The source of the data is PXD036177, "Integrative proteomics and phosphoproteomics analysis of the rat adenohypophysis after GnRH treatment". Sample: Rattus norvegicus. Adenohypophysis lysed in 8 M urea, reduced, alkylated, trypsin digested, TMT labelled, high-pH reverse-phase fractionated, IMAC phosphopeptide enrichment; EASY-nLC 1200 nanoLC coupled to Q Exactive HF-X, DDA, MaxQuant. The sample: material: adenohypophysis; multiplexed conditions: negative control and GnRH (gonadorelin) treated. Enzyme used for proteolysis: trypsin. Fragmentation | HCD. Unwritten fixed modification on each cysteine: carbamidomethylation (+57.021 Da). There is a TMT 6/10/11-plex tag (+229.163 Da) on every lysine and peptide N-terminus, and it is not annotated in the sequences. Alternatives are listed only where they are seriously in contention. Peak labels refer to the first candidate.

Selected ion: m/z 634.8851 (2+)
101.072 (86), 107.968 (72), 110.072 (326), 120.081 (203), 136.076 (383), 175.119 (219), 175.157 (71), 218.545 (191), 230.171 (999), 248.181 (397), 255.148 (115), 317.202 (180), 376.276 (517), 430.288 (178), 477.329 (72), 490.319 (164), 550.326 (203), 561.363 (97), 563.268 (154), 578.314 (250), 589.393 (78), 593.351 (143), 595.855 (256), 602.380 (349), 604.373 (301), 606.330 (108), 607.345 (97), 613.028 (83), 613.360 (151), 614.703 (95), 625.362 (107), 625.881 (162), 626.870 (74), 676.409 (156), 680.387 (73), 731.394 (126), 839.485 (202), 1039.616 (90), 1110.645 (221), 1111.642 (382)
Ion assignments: 376.276 -> y1 +K | 490.319 -> y2 +N | 589.393 -> y3 +V | 839.485 -> y5 +YS | 317.202 -> b1 +S | 430.288 -> b2 +I | 593.351 -> b3 +Y | 680.387 -> b4 +S | 625.881 -> parent-H2O++ | 136.076 -> Y immonium | 230.171 -> whole tag
Putative peptide: SIYSVNK
Match probability: 99%
Monoisotopic mass: 1267.7542 Da
Bonds covered: 6 of 6
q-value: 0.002
Source protein: Alpha-mannosidase (Man2b1, F7FG85)
Measured neutral mass: 1267.756 Da